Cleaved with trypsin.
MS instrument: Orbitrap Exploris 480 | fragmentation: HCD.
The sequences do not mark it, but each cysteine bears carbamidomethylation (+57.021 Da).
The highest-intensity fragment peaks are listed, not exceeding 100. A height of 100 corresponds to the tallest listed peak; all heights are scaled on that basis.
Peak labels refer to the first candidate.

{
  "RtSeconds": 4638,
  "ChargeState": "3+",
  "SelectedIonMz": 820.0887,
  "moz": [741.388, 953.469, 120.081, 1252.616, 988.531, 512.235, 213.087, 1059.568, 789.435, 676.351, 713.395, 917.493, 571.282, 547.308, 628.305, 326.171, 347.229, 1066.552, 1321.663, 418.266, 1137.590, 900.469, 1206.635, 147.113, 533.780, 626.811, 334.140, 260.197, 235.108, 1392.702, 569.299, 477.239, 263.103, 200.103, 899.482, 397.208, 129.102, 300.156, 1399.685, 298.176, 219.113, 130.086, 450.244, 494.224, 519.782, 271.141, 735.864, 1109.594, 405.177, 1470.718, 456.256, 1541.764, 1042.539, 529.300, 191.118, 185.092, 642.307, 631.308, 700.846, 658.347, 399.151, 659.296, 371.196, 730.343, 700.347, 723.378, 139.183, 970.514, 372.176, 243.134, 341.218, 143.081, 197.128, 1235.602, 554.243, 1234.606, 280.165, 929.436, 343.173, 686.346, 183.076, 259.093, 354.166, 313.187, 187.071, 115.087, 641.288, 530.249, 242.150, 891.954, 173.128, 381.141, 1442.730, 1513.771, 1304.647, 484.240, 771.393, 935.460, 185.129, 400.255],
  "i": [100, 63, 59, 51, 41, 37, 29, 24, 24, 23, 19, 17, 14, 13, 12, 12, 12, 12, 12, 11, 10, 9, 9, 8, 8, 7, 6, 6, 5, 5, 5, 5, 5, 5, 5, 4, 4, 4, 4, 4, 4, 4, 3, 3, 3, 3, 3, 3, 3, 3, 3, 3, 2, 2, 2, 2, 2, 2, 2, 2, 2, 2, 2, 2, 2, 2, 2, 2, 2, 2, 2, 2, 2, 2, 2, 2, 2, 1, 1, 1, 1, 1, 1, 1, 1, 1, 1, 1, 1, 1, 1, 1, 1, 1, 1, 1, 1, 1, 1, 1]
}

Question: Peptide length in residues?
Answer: Residues: 23.

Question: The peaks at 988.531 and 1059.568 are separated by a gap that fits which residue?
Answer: Between the peaks lies a gap of 71.037, matching alanine (A), for which the residue mass is 71.037.

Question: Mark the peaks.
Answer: 147.11 is y1+ +K, 260.20 is y2+ +L, 347.23 is y3+ +S, 418.27 is y4+ +A, 547.31 is y5+ +E, 676.35 is y6+ +E, 789.44 is y7+ +L, 917.49 is y8+ +Q, 988.53 is y9+ +A, 1059.57 is y10+ +A, 1206.64 is y11+ +F, 1321.66 is y12+ +D, 1392.70 is y13+ +A, 343.17 is b3+ +RGE, 456.26 is b4+ +L, 571.28 is b5+ +D, 628.31 is b6+ +G, 741.39 is b7+ +L, 371.20 is b7++, 953.47 is b9+ +PD, 477.24 is b9++, 1066.55 is b10+ +L, 533.78 is b10++, 1137.59 is b11+ +A, 569.30 is b11++, 1252.62 is b12+ +D, 626.81 is b12++, 1399.69 is b13+ +F, 700.35 is b13++, 1470.72 is b14+ +A, 735.86 is b14++, 1541.76 is b15+ +A, 891.95 is b17++ +QL, 129.10 is y1-H2O+, 130.09 is y1-NH3+, 400.26 is y4-H2O+, 529.30 is y5-H2O+, 658.35 is y6-H2O+, 899.48 is y8-H2O+, 900.47 is y8-NH3+, 450.24 is y8-H2O++, 970.51 is y9-H2O+, 1042.54 is y10-NH3+, 1304.65 is y12-NH3+, 723.38 is b7-H2O+, 935.46 is b9-H2O+, 1234.61 is b12-H2O+, 713.40 is a7+, 1109.59 is a11+, 1442.73 is a14+, 1513.77 is a15+, 115.09 is AA-CO internal, 143.08 is AA internal, 185.09 is PD-CO internal, 185.13 is LA internal, 187.07 is GE internal, 191.12 is FA-CO internal, 200.10 is AQ internal, 213.09 is PD internal, 219.11 is FA internal, 235.11 is DF-CO internal, 242.15 is QL internal, 243.13 is EL internal, 259.09 is EE internal, 263.10 is DF internal, 271.14 is AAQ internal, 300.16 is GEL internal, 313.19 is AQL internal, 326.17 is LPD internal, 334.14 is ADF internal, 354.17 is LEE-H2O internal, 372.18 is LEE internal, 397.21 is PDLA internal, 405.18 is ADFA internal, 512.24 is PDLAD internal, 120.08 is immonium F, 700.85 is b13++ isotope, 1235.60 is b12-H2O+ isotope

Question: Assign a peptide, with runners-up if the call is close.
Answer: RGELDGLPDLADFAAQLEEASLK [confident]

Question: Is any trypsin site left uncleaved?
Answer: 1 missed, following R1.

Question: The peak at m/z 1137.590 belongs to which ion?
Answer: Ion b11+ is the peak at m/z 1137.590: the first 11 residues (RGELDGLPDLA), charge 1+.